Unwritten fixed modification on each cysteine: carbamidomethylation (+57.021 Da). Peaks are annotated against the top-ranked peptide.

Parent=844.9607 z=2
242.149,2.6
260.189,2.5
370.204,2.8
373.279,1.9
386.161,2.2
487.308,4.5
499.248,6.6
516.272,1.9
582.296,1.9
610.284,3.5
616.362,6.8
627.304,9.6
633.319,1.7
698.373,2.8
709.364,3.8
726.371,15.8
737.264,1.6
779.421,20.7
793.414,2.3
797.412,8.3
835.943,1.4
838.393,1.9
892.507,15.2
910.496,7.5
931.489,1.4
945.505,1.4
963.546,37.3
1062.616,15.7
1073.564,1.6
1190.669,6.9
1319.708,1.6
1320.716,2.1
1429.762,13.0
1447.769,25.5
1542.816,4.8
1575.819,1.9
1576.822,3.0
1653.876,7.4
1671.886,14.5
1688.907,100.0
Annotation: y(3) +LIK (373.279), y(5) +EN (616.362), y(6) +Y (779.421), y(7) +L (892.507), y(8) +A (963.546), y(9) +V (1062.616), y(10) +Q (1190.669), y(11) +E (1319.708), y(12) +Q (1447.769), y(13) +Q (1575.819), b(2) +LQ (242.149), b(3) +Q (370.204), b(4) +E (499.248), b(5) +Q (627.304), b(6) +V (726.371), b(7) +A (797.412), b(8) +L (910.496), b(9) +Y (1073.564), b(13) (1542.816), y(12)-H2O (1429.762), b(5)-NH3 (610.284), p-H2O(2+) (835.943), p (1688.907), y(11)+i (1320.716), y(13)+i (1576.822)
Peptide call: LQQEQVALYENLIK
P(correct): 99%
Could also be: none found
Mods: none | Theoretical neutral mass: 1687.9145 Da | Error: -4.5 ppm | Bond coverage: 11 of 13 | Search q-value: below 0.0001 | Source protein: Importin N-terminal domain-containing protein (PDIGIT_LOCUS13461, A0A9W4USR1)

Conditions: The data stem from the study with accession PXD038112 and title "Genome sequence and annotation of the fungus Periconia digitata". organism=Periconia digitata. Conditions of this sample: strain: Y3 (CNCM I-4278); material: mycelium. Peptides were produced with trypsin as the protease. The spectra were recorded on timsTOF Pro.